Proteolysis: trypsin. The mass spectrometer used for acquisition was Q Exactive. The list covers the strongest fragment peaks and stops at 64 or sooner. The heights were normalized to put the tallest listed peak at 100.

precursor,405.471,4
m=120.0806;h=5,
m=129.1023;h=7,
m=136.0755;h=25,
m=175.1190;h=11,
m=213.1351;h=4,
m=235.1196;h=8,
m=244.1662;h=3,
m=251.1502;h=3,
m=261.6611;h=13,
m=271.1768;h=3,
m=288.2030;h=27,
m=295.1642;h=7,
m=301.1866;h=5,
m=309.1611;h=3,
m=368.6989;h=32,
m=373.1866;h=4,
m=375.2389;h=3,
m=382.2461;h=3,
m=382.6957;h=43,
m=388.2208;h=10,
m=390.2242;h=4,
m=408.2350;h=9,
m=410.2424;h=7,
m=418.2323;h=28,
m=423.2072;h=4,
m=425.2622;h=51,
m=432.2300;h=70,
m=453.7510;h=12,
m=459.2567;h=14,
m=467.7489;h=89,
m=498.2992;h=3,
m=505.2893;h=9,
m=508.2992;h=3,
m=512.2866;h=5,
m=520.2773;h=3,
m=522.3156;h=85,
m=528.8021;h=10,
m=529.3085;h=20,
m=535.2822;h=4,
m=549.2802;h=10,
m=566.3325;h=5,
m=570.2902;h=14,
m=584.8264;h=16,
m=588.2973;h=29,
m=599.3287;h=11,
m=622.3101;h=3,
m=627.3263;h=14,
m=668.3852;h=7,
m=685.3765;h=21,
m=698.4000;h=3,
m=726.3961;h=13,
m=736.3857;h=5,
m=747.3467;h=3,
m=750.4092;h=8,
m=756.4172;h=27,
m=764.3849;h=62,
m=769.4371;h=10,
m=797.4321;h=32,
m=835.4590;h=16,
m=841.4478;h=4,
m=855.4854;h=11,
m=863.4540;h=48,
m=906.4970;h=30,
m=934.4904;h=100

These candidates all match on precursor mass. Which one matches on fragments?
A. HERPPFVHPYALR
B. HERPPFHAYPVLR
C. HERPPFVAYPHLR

Select C (HERPPFVAYPHLR). b and y ions matched: 11 for A, 7 for B and 18 for C.

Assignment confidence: 0.99
Peaks accounted for: imm F (120.0806), imm Y (136.0755), y1 (175.1190), y3++ (213.1351), internal PH (235.1196), internal HL (251.1502), y4++ (261.6611), y2-NH3 (271.1768), y2 (288.2030), b5++ (309.1611), b6++ (382.6957), y3-NH3 (408.2350), b3 (423.2072), y3 (425.2622), b7++ (432.2300), b8++ (467.7489), y4-NH3 (505.2893), internal PPFVA (512.2866), y4 (522.3156), b9++ (549.2802), y5 (685.3765), a6 (736.3857), y6 (756.4172), b6 (764.3849), a7 (835.4590), y7 (855.4854), b7 (863.4540), a8 (906.4970), b8 (934.4904)